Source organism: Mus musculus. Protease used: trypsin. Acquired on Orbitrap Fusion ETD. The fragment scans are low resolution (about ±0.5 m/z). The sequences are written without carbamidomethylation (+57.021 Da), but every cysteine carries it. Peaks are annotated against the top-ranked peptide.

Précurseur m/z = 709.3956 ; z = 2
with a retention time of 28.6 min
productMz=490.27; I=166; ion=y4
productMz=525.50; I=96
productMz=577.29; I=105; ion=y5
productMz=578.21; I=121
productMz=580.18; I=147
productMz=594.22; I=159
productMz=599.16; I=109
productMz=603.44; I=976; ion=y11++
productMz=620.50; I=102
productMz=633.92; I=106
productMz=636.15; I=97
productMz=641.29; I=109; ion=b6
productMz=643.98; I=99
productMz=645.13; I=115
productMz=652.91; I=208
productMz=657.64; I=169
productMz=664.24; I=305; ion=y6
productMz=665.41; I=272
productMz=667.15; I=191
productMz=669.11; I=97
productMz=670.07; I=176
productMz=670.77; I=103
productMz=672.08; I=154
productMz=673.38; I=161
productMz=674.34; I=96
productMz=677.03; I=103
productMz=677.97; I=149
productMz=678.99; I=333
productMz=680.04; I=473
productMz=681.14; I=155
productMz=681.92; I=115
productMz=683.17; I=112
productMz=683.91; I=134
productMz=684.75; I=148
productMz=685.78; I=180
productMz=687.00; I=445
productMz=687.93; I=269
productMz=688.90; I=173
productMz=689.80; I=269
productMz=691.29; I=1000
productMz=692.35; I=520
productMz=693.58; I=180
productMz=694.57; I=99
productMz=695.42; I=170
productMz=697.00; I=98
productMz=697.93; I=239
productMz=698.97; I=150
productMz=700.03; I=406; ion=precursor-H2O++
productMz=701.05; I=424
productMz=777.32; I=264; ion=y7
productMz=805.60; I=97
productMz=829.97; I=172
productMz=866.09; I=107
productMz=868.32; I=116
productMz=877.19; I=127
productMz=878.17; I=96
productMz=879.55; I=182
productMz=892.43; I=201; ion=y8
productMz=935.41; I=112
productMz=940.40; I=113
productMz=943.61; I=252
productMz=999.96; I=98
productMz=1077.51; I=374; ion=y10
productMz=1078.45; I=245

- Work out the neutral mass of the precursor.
  In daltons, 1416.777, from (m/z − 1.00728) × 2.

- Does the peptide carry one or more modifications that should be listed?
  Nope.

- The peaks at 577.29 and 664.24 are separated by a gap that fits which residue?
  The spacing comes out at 86.95. That corresponds to serine (S), residue mass 87.03.

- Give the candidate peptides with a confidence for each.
  LVKGQDLSSPAFR
Match probability: 99%
Runners-up: none in contention